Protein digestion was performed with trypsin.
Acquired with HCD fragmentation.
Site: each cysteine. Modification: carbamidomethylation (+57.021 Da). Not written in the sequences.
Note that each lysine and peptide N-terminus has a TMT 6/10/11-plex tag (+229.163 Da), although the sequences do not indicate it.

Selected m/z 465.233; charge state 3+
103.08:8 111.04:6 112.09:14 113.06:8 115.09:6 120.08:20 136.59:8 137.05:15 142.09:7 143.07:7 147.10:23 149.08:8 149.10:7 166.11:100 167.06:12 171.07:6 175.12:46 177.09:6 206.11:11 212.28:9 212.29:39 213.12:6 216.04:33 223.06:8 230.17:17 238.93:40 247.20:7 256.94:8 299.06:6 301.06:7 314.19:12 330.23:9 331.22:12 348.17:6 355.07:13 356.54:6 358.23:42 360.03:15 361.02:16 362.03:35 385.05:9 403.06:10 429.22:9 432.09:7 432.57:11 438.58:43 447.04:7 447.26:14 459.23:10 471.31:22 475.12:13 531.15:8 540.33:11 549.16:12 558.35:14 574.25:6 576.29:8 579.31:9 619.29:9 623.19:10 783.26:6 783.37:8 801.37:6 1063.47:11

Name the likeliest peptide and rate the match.
QLSY[+79.9663]FDRR
Conf.: 99%

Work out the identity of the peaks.
166.11 → y2²⁺
175.12 → y1
358.23 → b1
216.04 → imm. Y(ph)
471.31 → b2
120.08 → imm. F
230.17 → cleaved tag
558.35 → b3
112.09 → imm. R-NH3
331.22 → y2
314.19 → y2-NH3
432.57 → parent-H3PO4³⁺
1063.47 → b6
540.33 → b3-H2O
459.23 → parent-H2O³⁺
330.23 → a1
429.22 → y3-NH3
783.37 → b4-H2O
576.29 → y4-NH3
801.37 → b4

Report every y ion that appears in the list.
y1 and y2.

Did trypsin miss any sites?
The count is 1, after R7.

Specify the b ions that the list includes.
b1, b2, b3, b4 and b6.

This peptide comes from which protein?
Tight junction protein 1 (TJP1, Q07157), residues 1358 to 1365.